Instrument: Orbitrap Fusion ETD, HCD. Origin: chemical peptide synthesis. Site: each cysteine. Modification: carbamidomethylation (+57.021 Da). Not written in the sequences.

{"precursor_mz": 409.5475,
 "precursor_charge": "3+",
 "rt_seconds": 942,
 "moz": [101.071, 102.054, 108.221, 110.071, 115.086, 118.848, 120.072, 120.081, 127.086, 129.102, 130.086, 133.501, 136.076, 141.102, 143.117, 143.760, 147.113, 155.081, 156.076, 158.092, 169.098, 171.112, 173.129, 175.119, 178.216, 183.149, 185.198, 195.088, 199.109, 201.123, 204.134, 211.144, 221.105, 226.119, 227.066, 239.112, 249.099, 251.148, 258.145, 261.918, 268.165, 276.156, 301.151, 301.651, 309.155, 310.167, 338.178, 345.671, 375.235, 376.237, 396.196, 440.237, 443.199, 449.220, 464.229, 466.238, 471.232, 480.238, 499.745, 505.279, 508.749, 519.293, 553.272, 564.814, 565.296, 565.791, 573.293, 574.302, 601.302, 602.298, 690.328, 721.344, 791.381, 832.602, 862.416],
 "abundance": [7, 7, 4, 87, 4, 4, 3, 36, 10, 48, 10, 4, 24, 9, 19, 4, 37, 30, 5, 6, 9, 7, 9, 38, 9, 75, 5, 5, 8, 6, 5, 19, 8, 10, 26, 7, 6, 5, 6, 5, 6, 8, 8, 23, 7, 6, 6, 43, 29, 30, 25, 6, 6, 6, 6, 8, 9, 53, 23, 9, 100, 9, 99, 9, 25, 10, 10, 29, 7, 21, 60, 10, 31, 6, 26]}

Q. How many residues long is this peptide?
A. Length: 12 residues.

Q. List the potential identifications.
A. PLGPATHGGTYR
Probability: 0.99

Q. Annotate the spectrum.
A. {"immonium H": 110.071, "internal GP-CO": 127.086, "immonium Y": 136.076, "internal PA-CO": 141.102, "internal LG-CO": 143.117, "internal GP": 155.081, "y1-NH3": 158.092, "internal PA": 169.098, "internal LG": 171.112, "y1": 175.119, "a2": 183.149, "internal HG": 195.088, "b2": 211.144, "internal TH-H2O": 221.105, "internal GPA": 226.119, "internal TH": 239.112, "b3": 268.165, "y2": 338.178, "y6++": 345.671, "y7++": 396.196, "internal PATHG": 464.229, "y9-H2O++": 471.232, "y9++": 480.238, "y10-H2O++": 499.745, "y10++": 508.749, "b6-H2O": 519.293, "y5": 553.272, "y11++": 565.296, "y11++ isotope": 565.791, "y6": 690.328, "y7": 791.381, "y8": 862.416}

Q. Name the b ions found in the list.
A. b2 and b3.

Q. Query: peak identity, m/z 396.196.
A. Identity of m/z 396.196: y7++ - the last 7 residues (THGGTYR), charge 2+.